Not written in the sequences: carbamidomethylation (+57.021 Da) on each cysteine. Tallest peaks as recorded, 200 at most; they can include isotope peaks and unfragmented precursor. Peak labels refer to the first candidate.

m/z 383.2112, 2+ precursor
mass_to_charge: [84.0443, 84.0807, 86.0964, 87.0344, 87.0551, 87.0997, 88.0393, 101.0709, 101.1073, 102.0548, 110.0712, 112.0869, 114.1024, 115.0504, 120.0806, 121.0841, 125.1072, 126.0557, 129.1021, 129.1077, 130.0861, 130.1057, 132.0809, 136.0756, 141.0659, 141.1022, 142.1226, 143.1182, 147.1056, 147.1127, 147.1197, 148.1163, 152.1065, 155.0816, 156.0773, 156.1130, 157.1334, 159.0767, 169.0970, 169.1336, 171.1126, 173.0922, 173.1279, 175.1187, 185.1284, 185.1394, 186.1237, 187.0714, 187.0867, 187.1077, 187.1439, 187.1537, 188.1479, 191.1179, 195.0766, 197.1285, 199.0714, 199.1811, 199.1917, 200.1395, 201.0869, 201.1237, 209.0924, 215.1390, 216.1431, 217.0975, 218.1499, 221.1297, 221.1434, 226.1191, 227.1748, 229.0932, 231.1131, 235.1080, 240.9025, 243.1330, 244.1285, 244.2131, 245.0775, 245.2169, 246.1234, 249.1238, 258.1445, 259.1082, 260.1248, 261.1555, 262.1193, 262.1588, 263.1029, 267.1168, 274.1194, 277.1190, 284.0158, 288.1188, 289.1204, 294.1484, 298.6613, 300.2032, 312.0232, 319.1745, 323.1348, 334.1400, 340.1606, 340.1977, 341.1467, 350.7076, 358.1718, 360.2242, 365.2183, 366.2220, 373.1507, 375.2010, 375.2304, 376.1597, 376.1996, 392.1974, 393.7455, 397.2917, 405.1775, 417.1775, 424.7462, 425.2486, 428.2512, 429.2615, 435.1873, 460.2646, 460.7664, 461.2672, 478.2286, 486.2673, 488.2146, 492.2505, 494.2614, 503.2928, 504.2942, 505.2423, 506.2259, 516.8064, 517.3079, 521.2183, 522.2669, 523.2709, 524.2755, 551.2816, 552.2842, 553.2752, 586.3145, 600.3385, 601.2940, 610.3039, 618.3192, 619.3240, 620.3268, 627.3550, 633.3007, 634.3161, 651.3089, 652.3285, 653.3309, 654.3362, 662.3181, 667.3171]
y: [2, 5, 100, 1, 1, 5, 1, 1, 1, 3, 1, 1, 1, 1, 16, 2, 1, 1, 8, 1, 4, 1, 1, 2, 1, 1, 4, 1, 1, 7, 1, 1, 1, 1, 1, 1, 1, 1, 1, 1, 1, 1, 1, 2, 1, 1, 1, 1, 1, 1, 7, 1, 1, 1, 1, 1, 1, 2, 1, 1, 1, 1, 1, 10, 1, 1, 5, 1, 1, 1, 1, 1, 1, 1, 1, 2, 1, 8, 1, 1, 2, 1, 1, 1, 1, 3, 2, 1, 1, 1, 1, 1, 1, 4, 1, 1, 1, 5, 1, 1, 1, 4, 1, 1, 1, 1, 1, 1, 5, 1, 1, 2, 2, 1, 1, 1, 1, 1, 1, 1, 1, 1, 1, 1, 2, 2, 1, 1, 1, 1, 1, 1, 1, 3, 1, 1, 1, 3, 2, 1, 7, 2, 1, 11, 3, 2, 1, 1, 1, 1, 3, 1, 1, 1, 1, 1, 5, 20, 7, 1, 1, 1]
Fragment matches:
  86.10 imm. L/I
  652.33 y6+
  120.08 imm. F
  551.28 y5+
  215.14 b2+
  129.10 y1-H2O+
  187.14 a2+
  147.11 y1+
  653.33 y6+ isotope
  84.08 imm. K-NH3
  87.10 imm. L/I isotope
  365.22 y3+
  218.15 y2+
  130.09 y1-NH3+
  288.12 TGE internal
  334.14 GEF internal
  102.05 imm. E
  552.28 y5+ isotope
  84.04 imm. E-H2O
  121.08 imm. F isotope
  435.19 TGEF internal
  159.08 TG internal
  200.14 y2-H2O+
  277.12 EF internal
  634.32 y6-H2O+
  216.14 b2+ isotope
  201.12 y2-NH3+
  366.22 y3+ isotope
  197.13 b2-H2O+
  187.07 GE internal
  249.12 EF-CO internal
  494.26 y4+
  289.12 TGE internal isotope
  259.11 EF-H2O internal
  654.34 y6+ 2nd isotope
  601.29 b6-H2O+
  405.18 GEFA internal
  141.07 TG-H2O internal
  101.11 imm. K
  130.11 y1-H2O+ isotope
  148.12 y1+ isotope
  188.15 a2+ isotope
Proposed sequence: ITGEFAK (confident)
Monoisotopic mass: 764.4069 Da; Mass error: +1.3 ppm; Intensity explained: 64%; Cleavages seen: 6 of 6; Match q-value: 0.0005; Source protein: Ubiquitin-conjugating enzyme family protein (EHI_025230, C4M310); Organism: Entamoeba histolytica

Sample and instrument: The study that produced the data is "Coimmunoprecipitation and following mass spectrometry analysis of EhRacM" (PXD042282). Species of origin: Entamoeba histolytica HM-1:IMSS. The protease here was trypsin. The measurements were made on Orbitrap Fusion Lumos.